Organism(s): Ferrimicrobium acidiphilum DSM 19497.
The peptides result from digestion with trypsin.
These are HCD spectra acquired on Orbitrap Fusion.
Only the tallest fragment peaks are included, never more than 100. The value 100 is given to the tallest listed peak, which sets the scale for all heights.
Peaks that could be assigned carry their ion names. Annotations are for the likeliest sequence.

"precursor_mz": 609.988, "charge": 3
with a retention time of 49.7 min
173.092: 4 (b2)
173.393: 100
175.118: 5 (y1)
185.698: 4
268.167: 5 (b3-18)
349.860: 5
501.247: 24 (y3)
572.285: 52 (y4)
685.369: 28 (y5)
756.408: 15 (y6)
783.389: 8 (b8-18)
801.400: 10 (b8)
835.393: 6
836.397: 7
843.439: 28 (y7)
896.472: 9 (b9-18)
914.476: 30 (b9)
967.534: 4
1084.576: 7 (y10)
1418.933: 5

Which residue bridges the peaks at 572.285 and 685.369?
The interval measures 113.084 and matches leucine or isoleucine (L/I), residue mass 113.084.

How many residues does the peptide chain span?
Its length is 17 residues.

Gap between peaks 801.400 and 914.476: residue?
Here the gap is 113.076, a match for leucine or isoleucine (L/I) with its residue mass of 113.084.

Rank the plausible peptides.
- ATISLEEGIASAIAYYR (prob. 99%)

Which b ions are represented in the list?
b2, b8 and b9.